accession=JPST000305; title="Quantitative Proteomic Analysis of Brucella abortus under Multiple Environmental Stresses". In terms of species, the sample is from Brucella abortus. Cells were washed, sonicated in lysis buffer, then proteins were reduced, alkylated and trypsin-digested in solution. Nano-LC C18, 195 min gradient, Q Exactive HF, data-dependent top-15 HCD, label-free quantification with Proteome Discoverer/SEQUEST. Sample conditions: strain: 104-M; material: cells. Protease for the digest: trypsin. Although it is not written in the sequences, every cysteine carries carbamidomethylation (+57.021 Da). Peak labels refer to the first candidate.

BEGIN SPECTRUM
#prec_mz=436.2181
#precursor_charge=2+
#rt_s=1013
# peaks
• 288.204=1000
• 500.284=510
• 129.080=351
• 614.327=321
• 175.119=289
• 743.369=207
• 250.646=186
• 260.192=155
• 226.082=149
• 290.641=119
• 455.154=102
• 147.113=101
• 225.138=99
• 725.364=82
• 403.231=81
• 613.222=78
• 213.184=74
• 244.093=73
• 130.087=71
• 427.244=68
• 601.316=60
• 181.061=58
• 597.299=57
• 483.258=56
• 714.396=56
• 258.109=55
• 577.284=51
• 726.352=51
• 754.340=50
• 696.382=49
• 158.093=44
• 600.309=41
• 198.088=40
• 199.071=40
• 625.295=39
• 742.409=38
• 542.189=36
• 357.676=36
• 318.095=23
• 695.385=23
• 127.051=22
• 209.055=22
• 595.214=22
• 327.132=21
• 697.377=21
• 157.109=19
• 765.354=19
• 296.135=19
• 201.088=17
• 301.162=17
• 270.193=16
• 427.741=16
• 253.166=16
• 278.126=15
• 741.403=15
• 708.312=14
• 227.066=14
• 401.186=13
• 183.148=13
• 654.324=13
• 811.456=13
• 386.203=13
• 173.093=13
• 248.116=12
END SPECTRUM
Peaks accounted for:
- y1 +R, 175.119
- y2 +L, 288.204
- y3 +D, 403.231
- y4 +P, 500.284
- y4++, 250.646
- y5 +N, 614.327
- y6 +E, 743.369
- b3 +GAE, 258.109
- y1-H2O, 157.109
- y1-NH3, 158.093
- y2-H2O, 270.193
- y3-NH3, 386.203
- y4-NH3, 483.258
- y5-NH3, 597.299
- y6-H2O, 725.364
- internal AE-CO, 173.093
- internal AE, 201.088
- internal EN-H2O, 226.082
- internal EN, 244.093
- internal NPD, 327.132
Sequence: GAENPDLR
How sure: 0.99
Modifications: none | Formula: C35H58N12O14 | Precursor mass error: +2.4 ppm | From protein: Arginine--tRNA ligase (argS, Q57DN0) | Location: 538-545 | Observed mass: 870.422 Da